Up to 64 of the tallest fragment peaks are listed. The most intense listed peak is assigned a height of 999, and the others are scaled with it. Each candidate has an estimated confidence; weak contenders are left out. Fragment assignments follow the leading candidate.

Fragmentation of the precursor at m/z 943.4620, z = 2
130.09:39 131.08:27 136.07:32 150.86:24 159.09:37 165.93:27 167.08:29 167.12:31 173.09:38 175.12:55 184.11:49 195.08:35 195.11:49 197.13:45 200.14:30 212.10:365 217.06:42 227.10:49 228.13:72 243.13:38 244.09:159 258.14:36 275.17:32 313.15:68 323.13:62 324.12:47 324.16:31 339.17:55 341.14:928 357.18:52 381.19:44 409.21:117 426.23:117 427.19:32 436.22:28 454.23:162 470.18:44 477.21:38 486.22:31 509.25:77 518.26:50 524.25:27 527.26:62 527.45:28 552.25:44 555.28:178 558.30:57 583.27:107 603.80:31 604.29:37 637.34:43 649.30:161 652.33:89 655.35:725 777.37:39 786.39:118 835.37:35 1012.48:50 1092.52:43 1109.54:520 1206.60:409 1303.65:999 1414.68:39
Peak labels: 275.17 (y(2) +QK), 558.30 (y(4) +PW), 655.35 (y(5) +P), 786.39 (y(6) +M), 1012.48 (y(8) +PE), 1109.54 (y(9) +P), 555.28 (y(9)²⁺), 1206.60 (y(10) +P), 603.80 (y(10)²⁺), 1303.65 (y(11) +P), 652.33 (y(11)²⁺), 212.10 (b(2) +PN), 341.14 (b(3) +E), 454.23 (b(4) +I), 583.27 (b(5) +E), 777.37 (b(7) +PP), 130.09 (y(1)-NH3), 258.14 (y(2)-NH3), 1092.52 (y(9)-NH3), 1414.68 (y(12)-H2O), 195.08 (b(2)-NH3), 323.13 (b(3)-H2O), 324.12 (b(3)-NH3), 436.22 (b(4)-H2O), 184.11 (a(2)), 313.15 (a(3)), 426.23 (a(4)), 167.12 (internal PP-CO), 195.11 (internal PP), 227.10 (internal EP), 243.13 (internal EI), 244.09 (internal NE), 324.16 (internal EPP), 339.17 (internal NEI-H2O), 357.18 (internal NEI), 381.19 (internal PPW), 486.22 (internal NEIE), 509.25 (internal PPWQ), 518.26 (internal PPPPE), 552.25 (internal PPPEM), 649.30 (internal PPPPEM), 159.09 (imm. W)
Best candidate: PNEIEPPPPEMPPWQK, confident
Formula: C87H128N20O25S | Precursor error: +0.8 ppm | Backbone bonds with an ion: 11 of 15 | Measured neutral mass: 1884.909 Da

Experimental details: The sample material stems from Rattus norvegicus. The sample: material: bone marrow mesenchymal stem cells (lysate); pull-down: IgG control; extract: immunoprecipitate. Digestion protease: trypsin. Tandem mass spectra were obtained on Q Exactive. Where isotope peaks gave a fragment's charge, it was converted to its singly charged m/z.